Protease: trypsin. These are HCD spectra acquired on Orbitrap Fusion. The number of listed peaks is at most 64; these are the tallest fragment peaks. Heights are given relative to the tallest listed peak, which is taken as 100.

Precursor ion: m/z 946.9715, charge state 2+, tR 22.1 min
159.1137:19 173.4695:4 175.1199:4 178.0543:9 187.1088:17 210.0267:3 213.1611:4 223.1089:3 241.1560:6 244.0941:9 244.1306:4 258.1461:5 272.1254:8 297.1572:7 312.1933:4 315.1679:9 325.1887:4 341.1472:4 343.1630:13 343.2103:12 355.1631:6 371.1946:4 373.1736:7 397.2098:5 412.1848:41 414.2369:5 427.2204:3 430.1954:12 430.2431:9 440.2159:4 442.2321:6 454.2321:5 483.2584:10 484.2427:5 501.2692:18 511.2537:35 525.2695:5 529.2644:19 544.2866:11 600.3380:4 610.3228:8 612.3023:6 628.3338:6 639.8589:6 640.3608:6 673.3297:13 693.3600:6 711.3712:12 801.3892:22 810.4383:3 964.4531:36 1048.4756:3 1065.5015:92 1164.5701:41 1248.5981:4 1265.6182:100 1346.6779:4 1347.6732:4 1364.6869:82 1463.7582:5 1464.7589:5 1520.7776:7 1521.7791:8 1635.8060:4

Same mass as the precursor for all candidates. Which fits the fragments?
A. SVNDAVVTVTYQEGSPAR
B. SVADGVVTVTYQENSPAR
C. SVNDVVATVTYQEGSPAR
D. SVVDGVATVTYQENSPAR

B
How many b and y ions does each candidate match? 4 for A, 20 for B, 4 for C and 12 for D.

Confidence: very high, 99%
Matched peaks: {"175.1199": "y1", "343.2103": "y3", "430.2431": "y4", "544.2866": "y5", "673.3297": "y6", "801.3892": "y7", "964.4531": "y8", "1065.5015": "y9", "1164.5701": "y10", "1265.6182": "y11", "1364.6869": "y12", "1463.7582": "y13", "1520.7776": "y14", "1635.8060": "y15", "187.1088": "b2", "258.1461": "b3", "373.1736": "b4", "430.1954": "b5", "529.2644": "b6", "628.3338": "b7", "1048.4756": "y9-NH3", "1248.5981": "y11-NH3", "1346.6779": "y12-H2O", "355.1631": "b4-H2O", "412.1848": "b5-H2O", "511.2537": "b6-H2O", "610.3228": "b7-H2O", "711.3712": "b8-H2O", "810.4383": "b9-H2O", "159.1137": "a2", "501.2692": "a6", "600.3380": "a7", "244.0941": "internal EN", "272.1254": "internal DGV", "343.1630": "internal VADG", "371.1946": "internal DGVV", "1347.6732": "y12-H2O isotope", "1464.7589": "y13 isotope", "1521.7791": "y14 isotope"}